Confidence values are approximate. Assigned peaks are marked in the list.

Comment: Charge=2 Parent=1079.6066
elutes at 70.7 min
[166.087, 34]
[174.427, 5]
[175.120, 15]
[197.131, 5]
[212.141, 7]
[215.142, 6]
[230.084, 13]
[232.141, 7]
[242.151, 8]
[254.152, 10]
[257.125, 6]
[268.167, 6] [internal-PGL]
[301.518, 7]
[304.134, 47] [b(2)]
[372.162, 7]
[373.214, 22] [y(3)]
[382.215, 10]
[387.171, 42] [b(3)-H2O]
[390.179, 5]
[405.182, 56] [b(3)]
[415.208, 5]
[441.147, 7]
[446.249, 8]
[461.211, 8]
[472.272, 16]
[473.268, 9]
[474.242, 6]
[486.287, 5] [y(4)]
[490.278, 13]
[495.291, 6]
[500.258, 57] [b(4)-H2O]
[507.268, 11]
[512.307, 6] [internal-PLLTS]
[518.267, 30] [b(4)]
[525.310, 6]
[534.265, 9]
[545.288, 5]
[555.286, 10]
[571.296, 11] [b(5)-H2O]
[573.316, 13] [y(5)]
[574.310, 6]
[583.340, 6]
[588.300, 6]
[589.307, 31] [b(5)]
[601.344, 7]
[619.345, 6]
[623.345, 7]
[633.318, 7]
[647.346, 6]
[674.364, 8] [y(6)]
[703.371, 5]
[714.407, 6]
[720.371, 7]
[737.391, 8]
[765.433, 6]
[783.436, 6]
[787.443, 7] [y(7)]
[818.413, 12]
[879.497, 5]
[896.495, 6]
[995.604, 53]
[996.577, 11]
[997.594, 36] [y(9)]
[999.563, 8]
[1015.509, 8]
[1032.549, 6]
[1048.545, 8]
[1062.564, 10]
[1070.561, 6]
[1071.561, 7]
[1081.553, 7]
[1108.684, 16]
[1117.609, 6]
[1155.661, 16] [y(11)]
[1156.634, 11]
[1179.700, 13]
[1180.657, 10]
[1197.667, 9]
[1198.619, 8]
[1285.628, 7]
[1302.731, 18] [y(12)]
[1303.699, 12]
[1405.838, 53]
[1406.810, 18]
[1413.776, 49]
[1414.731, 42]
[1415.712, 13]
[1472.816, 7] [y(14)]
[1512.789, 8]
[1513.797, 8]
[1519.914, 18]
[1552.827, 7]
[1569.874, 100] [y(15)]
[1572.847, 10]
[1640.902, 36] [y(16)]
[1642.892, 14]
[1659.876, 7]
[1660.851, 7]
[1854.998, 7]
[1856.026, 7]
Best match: [+57.0215]-VM[+15.9949]TIAPGLFGTPLLTSLPEK - strong
Modifications: carbamidomethylation on the N-terminus and oxidation on M2
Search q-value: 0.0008
Protein: 3-hydroxyacyl-CoA dehydrogenase type-2 (HSD17B10, Q99714)
Species: Homo sapiens
Measured neutral mass: 2157.199 Da

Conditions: The sample analysed here came from Homo sapiens. Sample details: material: kidney biopsy, formalin-fixed paraffin-embedded; clinical group: focal segmental glomerulosclerosis (children). The protease here was trypsin. The fragmentation method was HCD, and the measurements were made on Q Exactive HF.